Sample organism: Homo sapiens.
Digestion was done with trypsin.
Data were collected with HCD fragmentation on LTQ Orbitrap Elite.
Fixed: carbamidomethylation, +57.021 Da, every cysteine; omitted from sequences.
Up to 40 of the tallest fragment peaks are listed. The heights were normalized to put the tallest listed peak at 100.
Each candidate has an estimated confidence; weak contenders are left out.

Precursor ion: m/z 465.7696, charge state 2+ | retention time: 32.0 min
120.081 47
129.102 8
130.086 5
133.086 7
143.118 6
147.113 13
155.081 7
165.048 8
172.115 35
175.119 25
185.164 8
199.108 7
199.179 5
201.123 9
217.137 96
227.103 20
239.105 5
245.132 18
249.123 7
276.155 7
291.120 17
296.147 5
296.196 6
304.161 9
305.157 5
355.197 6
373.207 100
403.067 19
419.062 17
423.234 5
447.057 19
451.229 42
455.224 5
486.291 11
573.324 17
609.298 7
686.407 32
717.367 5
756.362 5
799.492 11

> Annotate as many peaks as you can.
y1 at 147.11, y2 at 276.16, y3 at 373.21, y4 at 486.29, y5 at 573.32, y6 at 686.41, y7 at 799.49, b2 at 245.13, y1-18 at 129.10, y1-17 at 130.09, y3-18 at 355.20, a2 at 217.14, internal PE-28 at 199.11, internal LS at 201.12, internal PE at 227.10

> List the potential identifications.
MLLSLPEK - 99%

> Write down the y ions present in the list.
y1, y2, y3, y4, y5, y6 and y7.